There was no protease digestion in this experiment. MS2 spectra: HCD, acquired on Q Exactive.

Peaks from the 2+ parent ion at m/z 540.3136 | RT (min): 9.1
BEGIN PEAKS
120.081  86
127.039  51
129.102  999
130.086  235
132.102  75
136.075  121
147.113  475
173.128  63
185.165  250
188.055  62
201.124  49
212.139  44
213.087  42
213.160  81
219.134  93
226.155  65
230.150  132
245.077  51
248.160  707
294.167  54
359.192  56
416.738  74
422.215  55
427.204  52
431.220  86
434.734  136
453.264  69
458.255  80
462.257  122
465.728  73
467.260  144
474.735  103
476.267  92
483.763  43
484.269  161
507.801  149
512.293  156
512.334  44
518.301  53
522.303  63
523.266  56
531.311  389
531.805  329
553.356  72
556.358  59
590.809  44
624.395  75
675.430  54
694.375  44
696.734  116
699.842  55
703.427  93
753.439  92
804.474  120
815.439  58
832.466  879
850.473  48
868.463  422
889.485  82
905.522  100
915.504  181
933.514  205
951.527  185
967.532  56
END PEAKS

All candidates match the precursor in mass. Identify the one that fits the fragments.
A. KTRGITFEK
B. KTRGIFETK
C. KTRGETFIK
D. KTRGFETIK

Best fit: B

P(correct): 99%
Fragment assignments:
  129.102 y1-H2O
  832.466 b7
  248.160 y2
  147.113 y1
  531.311 precursor-H2O++
  531.805 precursor-NH3++
  130.086 y1-NH3
  933.514 b8
  951.527 y8
  915.504 b8-H2O
  467.260 b8++
  230.150 b2
  804.474 a7
  905.522 a8
  703.427 b6
  476.267 y8++
  120.081 imm. F
  458.255 b8-H2O++
  416.738 b7++
  556.358 b5
  815.439 b7-NH3
  359.192 y3-H2O
  675.430 a6
  850.473 y7
  694.375 y6
  212.139 b2-H2O